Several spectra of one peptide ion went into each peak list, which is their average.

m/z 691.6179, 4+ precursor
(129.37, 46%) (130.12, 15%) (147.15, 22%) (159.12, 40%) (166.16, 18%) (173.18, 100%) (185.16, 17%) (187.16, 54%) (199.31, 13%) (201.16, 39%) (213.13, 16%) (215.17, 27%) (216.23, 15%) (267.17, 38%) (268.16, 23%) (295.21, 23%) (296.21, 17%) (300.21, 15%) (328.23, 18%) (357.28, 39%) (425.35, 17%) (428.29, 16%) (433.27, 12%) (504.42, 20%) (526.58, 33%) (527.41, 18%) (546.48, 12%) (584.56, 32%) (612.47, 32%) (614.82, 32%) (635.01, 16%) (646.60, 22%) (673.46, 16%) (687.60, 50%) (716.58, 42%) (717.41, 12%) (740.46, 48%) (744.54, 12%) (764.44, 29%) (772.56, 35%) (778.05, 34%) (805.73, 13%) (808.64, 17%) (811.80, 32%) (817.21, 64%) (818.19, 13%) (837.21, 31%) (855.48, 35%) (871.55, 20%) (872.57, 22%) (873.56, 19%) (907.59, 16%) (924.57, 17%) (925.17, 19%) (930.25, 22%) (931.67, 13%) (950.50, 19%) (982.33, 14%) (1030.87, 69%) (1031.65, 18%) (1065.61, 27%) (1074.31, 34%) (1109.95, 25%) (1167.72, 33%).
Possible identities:
* TVMTLASPDSKPEDLNRPGHIFPLK - 0.99
Modifications: none; Calculated mass: 2762.4425 Da; Explained intensity: 41%; Bonds covered: 12 of 24; Residues the ladder does not order: T1-V2, M3-T4, A6-S7, S10-K11, E13-D14, L15-I21, P23-L24
Fragment assignments:
  147.15 y1
  173.18 a2
  201.16 b2
  357.28 y3
  433.27 b4
  504.42 y4
  546.48 b5
  614.82 b12++
  646.60 y11++
  716.58 y19+++ or b20+++
  740.46 y20+++
  778.05 y21+++
  811.80 y22+++ or y7
  817.21 y14++
  855.48 y23+++
  924.57 y16++
  982.33 y17++
  1030.87 y18++
  1074.31 y19++ or b20++
  1109.95 y20++

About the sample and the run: organism=Zea mays. The fragmentation method was HCD. Expect fragment mass errors of up to 0.5 m/z.